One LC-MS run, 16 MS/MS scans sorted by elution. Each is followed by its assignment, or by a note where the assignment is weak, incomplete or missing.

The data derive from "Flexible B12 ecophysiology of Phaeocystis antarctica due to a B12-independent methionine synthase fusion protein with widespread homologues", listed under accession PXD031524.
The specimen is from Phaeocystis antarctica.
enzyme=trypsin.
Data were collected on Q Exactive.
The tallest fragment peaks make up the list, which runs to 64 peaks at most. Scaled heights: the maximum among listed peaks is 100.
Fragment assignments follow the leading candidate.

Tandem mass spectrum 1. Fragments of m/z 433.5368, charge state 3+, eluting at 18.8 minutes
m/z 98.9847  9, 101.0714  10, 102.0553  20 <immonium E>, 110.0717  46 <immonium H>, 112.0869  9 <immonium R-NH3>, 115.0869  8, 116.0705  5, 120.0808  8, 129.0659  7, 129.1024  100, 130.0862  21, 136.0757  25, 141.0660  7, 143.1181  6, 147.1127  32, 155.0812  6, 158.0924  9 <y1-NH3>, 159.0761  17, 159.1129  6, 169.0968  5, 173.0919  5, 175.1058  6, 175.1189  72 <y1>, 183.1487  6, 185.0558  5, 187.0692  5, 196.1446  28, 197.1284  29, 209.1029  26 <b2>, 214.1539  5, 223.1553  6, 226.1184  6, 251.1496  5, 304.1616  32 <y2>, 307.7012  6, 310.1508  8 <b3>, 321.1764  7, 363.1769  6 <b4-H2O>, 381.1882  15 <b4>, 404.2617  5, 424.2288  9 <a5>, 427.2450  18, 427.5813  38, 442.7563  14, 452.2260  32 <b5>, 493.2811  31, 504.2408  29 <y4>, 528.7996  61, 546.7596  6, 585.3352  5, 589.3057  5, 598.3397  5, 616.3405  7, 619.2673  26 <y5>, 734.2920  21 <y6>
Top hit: AHTAAIDDAEER, confident, 99%

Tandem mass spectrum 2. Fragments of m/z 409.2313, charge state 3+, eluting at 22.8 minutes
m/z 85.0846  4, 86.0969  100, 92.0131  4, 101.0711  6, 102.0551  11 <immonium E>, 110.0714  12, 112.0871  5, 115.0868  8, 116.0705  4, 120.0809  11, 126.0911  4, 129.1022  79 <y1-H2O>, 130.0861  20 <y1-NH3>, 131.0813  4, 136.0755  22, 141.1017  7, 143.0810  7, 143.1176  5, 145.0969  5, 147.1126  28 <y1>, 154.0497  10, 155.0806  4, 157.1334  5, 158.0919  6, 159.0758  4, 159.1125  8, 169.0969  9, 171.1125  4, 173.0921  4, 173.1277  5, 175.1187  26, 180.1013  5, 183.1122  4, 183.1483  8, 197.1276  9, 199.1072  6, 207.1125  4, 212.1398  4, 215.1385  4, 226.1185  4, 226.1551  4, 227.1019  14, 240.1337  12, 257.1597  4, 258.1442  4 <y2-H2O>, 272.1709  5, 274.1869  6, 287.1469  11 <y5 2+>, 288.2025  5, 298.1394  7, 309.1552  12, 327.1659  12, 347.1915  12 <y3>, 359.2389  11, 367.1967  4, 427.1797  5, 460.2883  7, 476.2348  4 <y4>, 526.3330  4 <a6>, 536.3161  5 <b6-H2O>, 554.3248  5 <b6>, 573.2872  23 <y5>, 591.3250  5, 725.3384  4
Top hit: KVPAASVPEAEK, fairly confident, 90%

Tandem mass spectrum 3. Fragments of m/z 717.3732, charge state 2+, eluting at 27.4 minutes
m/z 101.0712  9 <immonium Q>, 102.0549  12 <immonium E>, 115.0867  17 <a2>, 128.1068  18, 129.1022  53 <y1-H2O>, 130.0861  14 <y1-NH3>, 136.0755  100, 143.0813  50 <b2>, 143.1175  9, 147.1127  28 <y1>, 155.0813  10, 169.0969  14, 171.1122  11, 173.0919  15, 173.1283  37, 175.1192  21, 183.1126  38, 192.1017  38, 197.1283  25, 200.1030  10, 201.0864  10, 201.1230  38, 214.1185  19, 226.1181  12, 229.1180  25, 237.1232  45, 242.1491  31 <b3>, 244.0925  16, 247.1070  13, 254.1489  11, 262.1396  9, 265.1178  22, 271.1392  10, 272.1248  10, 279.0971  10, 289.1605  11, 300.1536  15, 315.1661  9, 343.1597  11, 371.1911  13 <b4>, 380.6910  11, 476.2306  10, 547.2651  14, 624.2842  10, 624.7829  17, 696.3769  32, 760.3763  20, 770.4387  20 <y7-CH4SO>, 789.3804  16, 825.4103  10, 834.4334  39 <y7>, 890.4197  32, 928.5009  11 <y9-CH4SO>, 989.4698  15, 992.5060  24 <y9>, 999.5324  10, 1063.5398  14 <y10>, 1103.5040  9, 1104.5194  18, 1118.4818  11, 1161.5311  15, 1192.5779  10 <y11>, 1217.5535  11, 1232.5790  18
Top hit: AAVEAGTPM(ox)QTLTK, fairly confident, 90%

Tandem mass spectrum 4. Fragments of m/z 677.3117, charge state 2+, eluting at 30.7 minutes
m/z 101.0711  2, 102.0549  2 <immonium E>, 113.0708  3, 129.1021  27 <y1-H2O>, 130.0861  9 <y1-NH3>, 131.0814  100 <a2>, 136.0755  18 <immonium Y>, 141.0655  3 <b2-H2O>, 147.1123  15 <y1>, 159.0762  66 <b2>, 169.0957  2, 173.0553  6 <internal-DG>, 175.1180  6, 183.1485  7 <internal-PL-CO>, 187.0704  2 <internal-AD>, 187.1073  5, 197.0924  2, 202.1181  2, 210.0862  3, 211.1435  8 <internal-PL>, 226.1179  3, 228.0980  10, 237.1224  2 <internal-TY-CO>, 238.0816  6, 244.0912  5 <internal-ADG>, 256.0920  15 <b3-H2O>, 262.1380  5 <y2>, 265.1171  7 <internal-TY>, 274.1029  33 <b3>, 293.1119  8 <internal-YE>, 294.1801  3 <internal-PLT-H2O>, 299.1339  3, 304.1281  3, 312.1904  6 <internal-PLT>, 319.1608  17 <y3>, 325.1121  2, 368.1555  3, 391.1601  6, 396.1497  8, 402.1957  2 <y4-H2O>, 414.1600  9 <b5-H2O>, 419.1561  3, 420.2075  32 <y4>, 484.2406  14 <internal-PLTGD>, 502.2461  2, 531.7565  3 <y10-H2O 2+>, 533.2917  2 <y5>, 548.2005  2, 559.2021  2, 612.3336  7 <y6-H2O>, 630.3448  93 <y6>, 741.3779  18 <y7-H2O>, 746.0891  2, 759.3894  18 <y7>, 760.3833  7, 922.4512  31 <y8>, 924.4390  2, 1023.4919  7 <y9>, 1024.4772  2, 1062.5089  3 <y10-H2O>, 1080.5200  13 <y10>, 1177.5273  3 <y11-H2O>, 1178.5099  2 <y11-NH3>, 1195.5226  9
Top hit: SADGTYEPLTGDK, confident, 99%

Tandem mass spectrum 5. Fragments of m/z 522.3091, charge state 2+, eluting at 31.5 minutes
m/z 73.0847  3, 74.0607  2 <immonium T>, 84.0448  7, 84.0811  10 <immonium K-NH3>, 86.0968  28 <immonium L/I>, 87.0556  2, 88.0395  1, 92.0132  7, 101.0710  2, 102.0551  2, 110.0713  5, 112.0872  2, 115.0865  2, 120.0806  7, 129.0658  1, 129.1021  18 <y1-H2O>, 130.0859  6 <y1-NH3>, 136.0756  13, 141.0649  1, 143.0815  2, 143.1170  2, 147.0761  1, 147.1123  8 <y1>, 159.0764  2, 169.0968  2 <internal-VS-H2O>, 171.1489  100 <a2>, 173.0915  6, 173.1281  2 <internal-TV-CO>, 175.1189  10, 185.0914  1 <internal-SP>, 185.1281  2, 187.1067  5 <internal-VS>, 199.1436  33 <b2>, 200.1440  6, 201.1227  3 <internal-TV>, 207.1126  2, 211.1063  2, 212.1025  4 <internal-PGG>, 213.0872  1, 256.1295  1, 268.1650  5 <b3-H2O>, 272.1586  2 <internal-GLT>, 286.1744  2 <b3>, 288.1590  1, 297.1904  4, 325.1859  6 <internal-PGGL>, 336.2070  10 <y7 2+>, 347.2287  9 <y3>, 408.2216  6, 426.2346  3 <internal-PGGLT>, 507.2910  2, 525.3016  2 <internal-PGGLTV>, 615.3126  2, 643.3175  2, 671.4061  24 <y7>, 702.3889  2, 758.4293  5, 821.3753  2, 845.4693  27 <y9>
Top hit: VVSSPGGLTVK, confident, 98%

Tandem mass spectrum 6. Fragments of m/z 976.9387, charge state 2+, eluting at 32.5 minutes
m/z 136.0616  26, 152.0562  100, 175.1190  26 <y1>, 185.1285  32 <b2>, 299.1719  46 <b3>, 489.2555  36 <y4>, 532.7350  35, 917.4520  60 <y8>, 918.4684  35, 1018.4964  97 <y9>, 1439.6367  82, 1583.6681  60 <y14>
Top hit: LANAGSC(cam)C(cam)TTATQQGAWR, fairly confident, 90%

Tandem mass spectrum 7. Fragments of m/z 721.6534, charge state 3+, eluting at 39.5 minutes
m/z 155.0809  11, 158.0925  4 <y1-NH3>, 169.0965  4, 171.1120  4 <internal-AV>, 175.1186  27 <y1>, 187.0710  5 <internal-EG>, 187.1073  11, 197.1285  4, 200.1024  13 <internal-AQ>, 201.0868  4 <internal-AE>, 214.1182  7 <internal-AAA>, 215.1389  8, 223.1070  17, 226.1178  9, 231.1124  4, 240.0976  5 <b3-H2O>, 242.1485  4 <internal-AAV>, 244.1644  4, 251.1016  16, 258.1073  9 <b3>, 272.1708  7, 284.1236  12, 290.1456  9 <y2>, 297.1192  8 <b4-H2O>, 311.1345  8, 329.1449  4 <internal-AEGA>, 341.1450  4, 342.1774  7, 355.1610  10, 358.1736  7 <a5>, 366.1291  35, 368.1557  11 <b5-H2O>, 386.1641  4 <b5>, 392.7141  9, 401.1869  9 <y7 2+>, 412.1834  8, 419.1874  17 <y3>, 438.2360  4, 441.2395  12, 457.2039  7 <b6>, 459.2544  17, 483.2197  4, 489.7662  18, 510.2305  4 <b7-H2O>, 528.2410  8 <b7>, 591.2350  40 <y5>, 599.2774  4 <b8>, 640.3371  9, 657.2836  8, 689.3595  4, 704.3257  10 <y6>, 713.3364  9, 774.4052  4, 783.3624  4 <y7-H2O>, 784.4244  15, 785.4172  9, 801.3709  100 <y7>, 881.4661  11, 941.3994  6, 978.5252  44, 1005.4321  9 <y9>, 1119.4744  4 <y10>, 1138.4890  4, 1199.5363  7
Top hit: GAEGAAAAVAQM(ox)NGM(ox)PLGDEDR, confident, 99%

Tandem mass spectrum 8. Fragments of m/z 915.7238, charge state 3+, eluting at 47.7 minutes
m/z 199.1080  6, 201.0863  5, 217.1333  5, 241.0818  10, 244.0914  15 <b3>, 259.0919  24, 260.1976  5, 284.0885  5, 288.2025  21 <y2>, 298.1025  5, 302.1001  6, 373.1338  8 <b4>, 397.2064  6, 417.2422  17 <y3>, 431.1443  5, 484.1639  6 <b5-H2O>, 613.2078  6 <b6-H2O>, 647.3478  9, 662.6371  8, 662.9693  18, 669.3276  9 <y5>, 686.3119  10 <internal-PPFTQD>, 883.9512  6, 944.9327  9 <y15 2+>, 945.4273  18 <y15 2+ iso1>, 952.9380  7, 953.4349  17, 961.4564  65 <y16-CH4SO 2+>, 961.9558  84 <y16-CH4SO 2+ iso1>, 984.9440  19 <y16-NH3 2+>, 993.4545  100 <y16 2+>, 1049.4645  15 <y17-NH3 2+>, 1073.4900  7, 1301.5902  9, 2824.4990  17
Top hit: ADGEEEEPPFTQDEVQQM(ox)HDEIR, fairly confident, 90%

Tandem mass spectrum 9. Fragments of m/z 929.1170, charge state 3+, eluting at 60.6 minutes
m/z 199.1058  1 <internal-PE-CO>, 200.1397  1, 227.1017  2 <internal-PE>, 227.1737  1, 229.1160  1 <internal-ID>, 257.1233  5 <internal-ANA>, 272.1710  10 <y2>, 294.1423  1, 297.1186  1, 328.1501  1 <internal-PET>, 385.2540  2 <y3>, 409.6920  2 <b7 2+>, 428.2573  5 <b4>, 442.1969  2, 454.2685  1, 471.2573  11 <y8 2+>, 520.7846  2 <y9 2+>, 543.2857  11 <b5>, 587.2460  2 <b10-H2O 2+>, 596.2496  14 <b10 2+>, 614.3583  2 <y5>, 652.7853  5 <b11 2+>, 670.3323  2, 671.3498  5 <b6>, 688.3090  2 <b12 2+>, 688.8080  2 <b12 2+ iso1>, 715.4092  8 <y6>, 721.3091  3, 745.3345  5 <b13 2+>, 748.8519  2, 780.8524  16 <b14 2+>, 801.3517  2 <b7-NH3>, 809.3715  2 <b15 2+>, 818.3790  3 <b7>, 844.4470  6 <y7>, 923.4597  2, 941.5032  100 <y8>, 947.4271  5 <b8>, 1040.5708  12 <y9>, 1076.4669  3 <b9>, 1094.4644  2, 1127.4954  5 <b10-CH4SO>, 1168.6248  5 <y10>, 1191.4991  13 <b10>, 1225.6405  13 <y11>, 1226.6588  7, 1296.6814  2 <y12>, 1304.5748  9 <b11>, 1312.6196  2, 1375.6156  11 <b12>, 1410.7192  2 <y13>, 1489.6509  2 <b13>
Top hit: RGTIDQM(ox)EEDLANAGQVPETTQLPR, confident, 99%

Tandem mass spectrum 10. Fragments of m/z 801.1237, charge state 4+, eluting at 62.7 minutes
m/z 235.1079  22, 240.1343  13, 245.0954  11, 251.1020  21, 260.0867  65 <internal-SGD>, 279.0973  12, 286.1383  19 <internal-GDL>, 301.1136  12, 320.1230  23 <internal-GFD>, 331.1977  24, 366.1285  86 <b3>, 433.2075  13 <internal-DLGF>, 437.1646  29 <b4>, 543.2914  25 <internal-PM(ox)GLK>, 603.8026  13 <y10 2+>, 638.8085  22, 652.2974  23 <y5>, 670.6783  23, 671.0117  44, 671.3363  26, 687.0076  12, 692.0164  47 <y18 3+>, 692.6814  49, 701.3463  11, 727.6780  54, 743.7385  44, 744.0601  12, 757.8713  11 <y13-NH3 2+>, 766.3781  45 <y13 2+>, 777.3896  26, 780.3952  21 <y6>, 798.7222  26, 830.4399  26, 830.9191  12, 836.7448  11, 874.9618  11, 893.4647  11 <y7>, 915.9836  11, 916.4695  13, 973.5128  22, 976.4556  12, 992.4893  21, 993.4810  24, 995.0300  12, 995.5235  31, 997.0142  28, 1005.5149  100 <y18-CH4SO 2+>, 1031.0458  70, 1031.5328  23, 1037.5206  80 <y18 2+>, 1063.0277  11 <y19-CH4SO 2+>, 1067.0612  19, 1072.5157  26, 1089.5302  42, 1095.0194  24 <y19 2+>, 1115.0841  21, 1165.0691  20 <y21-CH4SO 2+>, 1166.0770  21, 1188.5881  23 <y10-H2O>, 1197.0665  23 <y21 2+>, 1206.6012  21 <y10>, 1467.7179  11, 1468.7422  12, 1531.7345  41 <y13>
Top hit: SDYASGDLGFDPM(ox)GLKPNNPSELKEM(ox)QTK, fairly confident, 90%

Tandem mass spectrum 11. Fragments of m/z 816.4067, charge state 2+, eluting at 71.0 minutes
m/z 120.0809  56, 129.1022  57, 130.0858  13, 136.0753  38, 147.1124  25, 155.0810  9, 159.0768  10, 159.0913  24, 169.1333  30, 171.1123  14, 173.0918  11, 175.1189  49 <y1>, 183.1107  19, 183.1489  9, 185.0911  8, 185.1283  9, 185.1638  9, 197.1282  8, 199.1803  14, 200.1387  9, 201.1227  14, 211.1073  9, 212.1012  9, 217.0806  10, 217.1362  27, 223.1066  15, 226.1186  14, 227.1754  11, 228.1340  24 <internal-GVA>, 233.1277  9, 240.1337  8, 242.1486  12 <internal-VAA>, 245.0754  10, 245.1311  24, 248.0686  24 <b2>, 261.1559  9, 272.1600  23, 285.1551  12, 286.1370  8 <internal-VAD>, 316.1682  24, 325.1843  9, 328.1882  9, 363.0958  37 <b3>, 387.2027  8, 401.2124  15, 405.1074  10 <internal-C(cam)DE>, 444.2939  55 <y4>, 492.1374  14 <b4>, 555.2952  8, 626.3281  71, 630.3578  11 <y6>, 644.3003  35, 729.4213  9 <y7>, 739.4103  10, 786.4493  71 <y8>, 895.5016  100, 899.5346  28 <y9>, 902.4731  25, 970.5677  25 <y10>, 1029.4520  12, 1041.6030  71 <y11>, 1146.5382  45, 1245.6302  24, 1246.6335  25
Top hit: SC(cam)DEVAAIGVADGIVR, confident, 99%

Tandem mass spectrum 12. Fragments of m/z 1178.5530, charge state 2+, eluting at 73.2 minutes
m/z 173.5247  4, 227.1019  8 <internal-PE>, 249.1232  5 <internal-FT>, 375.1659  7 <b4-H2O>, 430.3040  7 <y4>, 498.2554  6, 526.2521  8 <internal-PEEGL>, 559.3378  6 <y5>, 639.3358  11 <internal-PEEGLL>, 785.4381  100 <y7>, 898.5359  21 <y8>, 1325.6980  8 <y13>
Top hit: GSFTYDDSGTGANNALPEEGLLK, tentative, 60%

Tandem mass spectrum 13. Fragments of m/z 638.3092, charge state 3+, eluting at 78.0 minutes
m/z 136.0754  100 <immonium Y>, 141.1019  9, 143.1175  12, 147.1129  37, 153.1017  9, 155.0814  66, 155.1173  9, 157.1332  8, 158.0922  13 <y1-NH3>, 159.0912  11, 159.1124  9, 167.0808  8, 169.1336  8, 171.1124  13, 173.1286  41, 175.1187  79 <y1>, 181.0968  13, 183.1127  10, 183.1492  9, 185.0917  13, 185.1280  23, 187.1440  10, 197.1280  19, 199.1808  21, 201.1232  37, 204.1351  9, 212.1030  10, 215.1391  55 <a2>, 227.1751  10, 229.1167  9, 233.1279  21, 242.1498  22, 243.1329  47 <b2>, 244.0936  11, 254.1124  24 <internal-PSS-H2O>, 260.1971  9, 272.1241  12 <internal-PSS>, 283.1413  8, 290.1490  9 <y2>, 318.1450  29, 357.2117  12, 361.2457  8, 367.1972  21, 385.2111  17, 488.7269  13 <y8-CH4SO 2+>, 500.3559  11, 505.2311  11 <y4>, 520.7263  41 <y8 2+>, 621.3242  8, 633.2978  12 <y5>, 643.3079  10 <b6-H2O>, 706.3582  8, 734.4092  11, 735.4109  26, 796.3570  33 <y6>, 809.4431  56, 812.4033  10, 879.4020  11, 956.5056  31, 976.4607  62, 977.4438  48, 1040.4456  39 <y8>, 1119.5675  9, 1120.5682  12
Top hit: LEFPSSIVPM(ox)YQNTDR, fairly confident, 90%
Probable second peptide in the scan: GPYFGLYDTLK/2 at m/z 637.33, with y1 147.1129, b2 155.0814, y2 260.1971, b3 318.1450, y3 361.2457, y7 809.4431, y8 956.5056, y9 1119.5675

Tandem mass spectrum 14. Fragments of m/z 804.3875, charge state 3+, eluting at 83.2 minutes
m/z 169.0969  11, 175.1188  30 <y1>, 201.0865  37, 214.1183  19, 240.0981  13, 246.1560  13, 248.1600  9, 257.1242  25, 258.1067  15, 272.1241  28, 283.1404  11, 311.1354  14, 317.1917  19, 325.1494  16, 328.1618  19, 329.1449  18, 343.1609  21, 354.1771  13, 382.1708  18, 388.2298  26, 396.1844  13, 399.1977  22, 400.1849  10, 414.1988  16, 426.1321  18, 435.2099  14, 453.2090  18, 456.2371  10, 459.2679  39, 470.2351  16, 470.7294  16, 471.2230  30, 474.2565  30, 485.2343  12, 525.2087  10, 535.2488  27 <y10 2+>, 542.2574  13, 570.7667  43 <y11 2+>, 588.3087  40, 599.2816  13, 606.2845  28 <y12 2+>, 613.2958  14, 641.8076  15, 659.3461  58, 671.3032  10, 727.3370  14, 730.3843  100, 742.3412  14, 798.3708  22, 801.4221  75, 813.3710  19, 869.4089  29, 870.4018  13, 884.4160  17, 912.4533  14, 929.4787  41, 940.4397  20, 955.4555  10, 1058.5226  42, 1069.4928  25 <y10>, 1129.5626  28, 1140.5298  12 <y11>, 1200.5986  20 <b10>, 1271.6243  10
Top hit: ANRDYPRLVDAAYDVAQGGM(ox)GR, tentative, 60%

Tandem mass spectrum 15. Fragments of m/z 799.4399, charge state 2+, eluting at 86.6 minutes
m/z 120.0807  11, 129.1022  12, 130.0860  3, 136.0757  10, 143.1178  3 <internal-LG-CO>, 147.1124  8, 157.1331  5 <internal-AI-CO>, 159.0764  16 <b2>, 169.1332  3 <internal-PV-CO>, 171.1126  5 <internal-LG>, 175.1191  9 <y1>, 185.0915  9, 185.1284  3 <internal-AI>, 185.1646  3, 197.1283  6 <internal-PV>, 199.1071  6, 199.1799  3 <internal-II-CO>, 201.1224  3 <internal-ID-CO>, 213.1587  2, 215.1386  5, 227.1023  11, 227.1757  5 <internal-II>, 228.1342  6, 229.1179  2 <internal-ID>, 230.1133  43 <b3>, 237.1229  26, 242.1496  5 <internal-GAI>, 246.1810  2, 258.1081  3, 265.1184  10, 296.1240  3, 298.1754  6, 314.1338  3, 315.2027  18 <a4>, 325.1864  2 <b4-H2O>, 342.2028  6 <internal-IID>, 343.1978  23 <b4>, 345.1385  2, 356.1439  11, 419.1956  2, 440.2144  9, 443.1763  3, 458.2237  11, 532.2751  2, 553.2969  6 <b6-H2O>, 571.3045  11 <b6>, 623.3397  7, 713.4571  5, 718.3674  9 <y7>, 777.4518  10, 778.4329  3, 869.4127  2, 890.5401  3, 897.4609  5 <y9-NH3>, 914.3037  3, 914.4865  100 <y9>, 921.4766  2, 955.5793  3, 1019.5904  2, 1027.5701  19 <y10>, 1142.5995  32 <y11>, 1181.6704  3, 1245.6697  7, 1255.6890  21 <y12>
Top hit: TGAIIDIPVGQGMLGR, confident, 99%

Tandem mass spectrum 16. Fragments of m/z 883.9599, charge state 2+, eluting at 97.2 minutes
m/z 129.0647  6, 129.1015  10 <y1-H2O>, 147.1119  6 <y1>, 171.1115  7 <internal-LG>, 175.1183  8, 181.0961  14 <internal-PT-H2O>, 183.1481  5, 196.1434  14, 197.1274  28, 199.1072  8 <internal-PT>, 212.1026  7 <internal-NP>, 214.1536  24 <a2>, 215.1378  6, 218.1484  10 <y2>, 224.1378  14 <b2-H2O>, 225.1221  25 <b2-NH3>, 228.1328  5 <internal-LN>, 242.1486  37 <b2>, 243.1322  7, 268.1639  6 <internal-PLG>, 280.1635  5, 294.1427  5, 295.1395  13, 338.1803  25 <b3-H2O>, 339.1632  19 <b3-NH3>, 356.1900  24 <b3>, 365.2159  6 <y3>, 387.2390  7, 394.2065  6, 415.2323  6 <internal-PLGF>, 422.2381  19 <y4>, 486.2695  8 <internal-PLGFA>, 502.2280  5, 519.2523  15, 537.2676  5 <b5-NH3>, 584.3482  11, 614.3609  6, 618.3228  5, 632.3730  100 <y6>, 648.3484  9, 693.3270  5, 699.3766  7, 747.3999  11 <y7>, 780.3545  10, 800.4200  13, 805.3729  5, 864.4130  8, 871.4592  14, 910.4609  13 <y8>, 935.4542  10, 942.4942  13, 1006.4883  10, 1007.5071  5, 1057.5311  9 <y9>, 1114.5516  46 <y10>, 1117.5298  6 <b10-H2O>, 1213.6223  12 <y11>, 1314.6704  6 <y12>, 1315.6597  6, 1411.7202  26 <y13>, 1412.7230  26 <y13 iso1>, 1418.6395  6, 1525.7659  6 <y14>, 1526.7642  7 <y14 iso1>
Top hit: QLNPTVGFYDPLGFAK, confident, 99%